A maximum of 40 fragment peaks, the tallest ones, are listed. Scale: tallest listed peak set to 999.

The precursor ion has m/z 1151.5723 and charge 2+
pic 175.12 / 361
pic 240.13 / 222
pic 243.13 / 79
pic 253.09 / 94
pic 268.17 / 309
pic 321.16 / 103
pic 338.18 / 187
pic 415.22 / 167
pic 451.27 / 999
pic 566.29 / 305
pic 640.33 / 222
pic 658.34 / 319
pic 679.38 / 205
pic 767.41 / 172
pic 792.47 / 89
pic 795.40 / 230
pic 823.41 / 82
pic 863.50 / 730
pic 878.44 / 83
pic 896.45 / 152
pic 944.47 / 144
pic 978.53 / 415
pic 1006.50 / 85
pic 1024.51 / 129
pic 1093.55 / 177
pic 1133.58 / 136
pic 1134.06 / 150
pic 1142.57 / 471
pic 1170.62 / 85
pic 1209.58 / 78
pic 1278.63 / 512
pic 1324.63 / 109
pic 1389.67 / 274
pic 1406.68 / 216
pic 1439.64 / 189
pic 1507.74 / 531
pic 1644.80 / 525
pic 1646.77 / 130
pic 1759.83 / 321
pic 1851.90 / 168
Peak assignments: 175.12 (y1), 243.13 (internal LE), 253.09 (internal DH), 268.17 (b3-H2O), 321.16 (y2-NH3), 338.18 (y2), 415.22 (b4), 451.27 (y3), 566.29 (y4), 640.33 (b6-H2O), 658.34 (b6), 679.38 (y5), 767.41 (a7), 792.47 (y6), 795.40 (b7), 863.50 (y7), 878.44 (b8-H2O), 896.45 (b8), 944.47 (y16 2+), 978.53 (y8), 1006.50 (b9-H2O), 1024.51 (b9), 1093.55 (y9), 1142.57 (parent-H2O 2+), 1209.58 (b11), 1278.63 (y11), 1389.67 (y12-NH3), 1406.68 (y12), 1439.64 (b13), 1507.74 (y13), 1644.80 (y14), 1759.83 (y15)
Matches:
* ATLEKDHTQGQDDALLDIYR, secure
Mods: none | Elemental formula: C98H156N28O36 | Precursor mass error: +2.8 ppm | Bond coverage: 15 of 19 | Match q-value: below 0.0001 | Neutral mass: 2301.130 Da | Order not shown by the fragments: A1-E4, G10-Q11

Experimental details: The sample was taken from Streptomyces peucetius subsp. caesius. Proteins were digested with trypsin. Fragmentation was carried out by HCD, with Q Exactive HF as the instrument.